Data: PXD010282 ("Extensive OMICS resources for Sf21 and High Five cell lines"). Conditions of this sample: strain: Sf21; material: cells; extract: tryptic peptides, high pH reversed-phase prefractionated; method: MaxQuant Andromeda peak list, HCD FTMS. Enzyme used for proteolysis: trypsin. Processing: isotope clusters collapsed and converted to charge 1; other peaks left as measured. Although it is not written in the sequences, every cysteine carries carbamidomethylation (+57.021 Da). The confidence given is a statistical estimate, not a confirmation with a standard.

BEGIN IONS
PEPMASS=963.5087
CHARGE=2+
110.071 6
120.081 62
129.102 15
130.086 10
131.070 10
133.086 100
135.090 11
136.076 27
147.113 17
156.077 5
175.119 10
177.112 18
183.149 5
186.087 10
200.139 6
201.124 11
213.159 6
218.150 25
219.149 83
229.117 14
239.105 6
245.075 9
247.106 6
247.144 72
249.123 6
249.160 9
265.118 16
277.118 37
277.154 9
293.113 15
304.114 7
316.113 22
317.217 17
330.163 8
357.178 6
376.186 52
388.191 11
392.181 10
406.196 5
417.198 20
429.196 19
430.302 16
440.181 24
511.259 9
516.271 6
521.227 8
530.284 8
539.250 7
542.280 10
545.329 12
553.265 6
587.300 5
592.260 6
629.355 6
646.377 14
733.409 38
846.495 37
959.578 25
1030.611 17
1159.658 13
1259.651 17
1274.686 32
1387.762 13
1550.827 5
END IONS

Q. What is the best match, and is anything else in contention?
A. VFEYLDEAILSTDLVAK, 99%

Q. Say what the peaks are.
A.
ion	m/z
F immonium	120.081
y1-H2O	129.102
y1-NH3	130.086
Y immonium	136.076
y1	147.113
y2-H2O	200.139
y2-NH3	201.124
int(LV)	213.159
y2	218.150
a2	219.149
int(LD)	229.117
int(DE)	245.075
b2	247.144
int(FE-CO)	249.123
int(YL-CO)	249.160
int(EY-CO)	265.118
int(FE)	277.118
int(YL)	277.154
int(EY)	293.113
int(STD)	304.114
int(DEA)	316.113
y3	317.217
int(TDL)	330.163
b3	376.186
int(YLD)	392.181
int(EYL)	406.196
int(LSTD)	417.198
int(LDEA)	429.196
y4	430.302
int(FEY)	440.181
int(EYLD)	521.227
b4	539.250
y5	545.329
int(FEYL)	553.265
y6-NH3	629.355
y6	646.377
y7	733.409
y8	846.495
y9	959.578
y10	1030.611
y11	1159.658
y12	1274.686
y13	1387.762
y14	1550.827

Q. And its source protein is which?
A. Nuclear pore complex protein Nup205 (LOC118262744, A0A9R0CV45, Spodoptera frugiperda), residues 379 to 395 (not unique: other genes encoding it, 2).